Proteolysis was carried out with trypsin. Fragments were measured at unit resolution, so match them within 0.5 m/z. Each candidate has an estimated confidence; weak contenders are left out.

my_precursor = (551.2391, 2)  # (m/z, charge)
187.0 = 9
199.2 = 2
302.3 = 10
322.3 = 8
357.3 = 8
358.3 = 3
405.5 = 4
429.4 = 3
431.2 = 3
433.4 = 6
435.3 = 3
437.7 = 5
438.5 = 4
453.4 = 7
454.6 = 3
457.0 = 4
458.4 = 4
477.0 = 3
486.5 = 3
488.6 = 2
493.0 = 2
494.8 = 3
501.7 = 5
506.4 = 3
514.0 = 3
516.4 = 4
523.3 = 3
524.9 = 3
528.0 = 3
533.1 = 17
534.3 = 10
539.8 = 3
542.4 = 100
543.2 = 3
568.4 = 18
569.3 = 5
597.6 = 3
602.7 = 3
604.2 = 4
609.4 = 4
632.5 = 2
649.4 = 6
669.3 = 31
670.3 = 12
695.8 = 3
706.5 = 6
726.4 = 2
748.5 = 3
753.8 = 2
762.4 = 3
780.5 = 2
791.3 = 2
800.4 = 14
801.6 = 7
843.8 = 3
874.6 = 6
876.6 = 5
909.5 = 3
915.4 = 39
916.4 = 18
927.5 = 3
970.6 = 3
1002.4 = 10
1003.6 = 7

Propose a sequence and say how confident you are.
VSDMTDMFR [very strong, 99%]

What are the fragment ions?
187.0 b2; 302.3 b3; 322.3 y2; 433.4 b4; 435.3 y3-H2O; 453.4 y3; 454.6 y3 iso1; 516.4 b5-H2O; 542.4 precursor-H2O^2; 568.4 y4; 569.3 y4 iso1; 649.4 b6; 669.3 y5; 670.3 y5 iso1; 762.4 b7-H2O; 780.5 b7; 800.4 y6; 801.6 y6 iso1; 909.5 b8-H2O; 915.4 y7; 916.4 y7 iso1; 927.5 b8; 1002.4 y8; 1003.6 y8 iso1

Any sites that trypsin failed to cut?
No, none.

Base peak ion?
The peak at m/z 542.4 is the ion precursor-H2O^2, which here means the whole peptide after loss of water.

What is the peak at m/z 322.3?
The m/z 322.3 peak is y2, meaning the last 2 residues (FR), charge 1+.